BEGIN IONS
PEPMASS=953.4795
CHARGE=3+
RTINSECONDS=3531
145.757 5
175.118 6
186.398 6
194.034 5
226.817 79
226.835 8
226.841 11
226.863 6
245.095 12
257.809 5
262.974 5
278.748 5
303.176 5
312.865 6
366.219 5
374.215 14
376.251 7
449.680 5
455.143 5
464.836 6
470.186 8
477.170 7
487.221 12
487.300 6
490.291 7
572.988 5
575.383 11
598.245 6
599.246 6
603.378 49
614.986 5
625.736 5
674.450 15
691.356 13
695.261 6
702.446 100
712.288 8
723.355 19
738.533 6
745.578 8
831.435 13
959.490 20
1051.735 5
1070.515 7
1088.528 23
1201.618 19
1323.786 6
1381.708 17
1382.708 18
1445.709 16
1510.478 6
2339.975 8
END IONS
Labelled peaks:
702.446  b4
603.378  b3
1088.528  y9
959.490  y8
1201.618  y10
723.355  y12++
1382.708  y12-CH4SO iso1
1381.708  y12-CH4SO
1445.709  y12
674.450  a4
374.215  y3
831.435  y7
691.356  y12-CH4SO++
487.221  int PM[Oxidation]IE
245.095  int PM[Oxidation]
575.383  a3
470.186  int PAGED
490.291  b2
376.251  b1
1070.515  y9-H2O
487.300  y4
175.118  y1
598.245  int PAGEDQ
303.176  y2
Putative peptide: [TMTpro]-ANLVPAGEDQNPM[Oxidation]IEQTNEIAQR
How sure: almost certain, 99%
Modified residues: a TMTpro tag on the N-terminus and oxidation on M13 | Elemental formula: C113[13C]7H197N33[15N]2O43S | Error: -1.2 ppm | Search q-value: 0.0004 | From protein: Tryptophan--tRNA ligase (trpS, Q6MQG1) | Position in protein: 143-165 | Organism: Bdellovibrio bacteriovorus | Precursor neutral mass: 2857.417 Da

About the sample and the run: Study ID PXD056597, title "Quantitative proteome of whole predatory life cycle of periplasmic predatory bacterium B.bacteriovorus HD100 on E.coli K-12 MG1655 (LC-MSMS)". Sample origin: Bdellovibrio bacteriovorus HD100. Protein digestion was performed with trypsin. The instrument in this experiment was Orbitrap Fusion Lumos.